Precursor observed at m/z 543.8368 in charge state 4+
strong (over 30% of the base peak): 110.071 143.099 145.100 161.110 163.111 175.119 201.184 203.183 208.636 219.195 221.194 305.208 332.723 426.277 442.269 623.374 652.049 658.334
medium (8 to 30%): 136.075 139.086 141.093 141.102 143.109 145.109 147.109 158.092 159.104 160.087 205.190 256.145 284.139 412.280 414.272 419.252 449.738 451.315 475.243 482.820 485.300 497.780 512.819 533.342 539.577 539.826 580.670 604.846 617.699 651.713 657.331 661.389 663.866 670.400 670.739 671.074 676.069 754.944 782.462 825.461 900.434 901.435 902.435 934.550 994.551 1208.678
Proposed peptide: [iTRAQ8plex]-NK[iTRAQ8plex]ITITNDK[iTRAQ8plex]GR
ID confidence: 0.99
Alternatives: none
PTMs: an iTRAQ 8-plex tag on the N-terminus, an iTRAQ 8-plex tag on K2 and an iTRAQ 8-plex tag on K9; Share of listed intensity explained: 25%; Precursor neutral mass: 2171.318 Da; Order not shown by the fragments: T6-D8, K9-G10
What each peak is:
158.09: y1-NH3+
175.12: y1+
305.21: whole tag
332.72: y3++
419.25: b1+
426.28: b2++
482.82: b3++
497.78: y6++
533.34: b4++
539.58: p-NH3++++
539.83: p-NH3++++ 13C
604.85: y8++
661.39: y9++
754.94: b8++
994.55: y6+
1208.68: y8+

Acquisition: Derived from Triticum aestivum. The sample: strain: near-isogenic line pair qDSI.4B.1-8; material: flag leaf; time: 7 days after anthesis; fraction: 8. Proteins were proteolysed with trypsin. Instrument used: Q Exactive HF.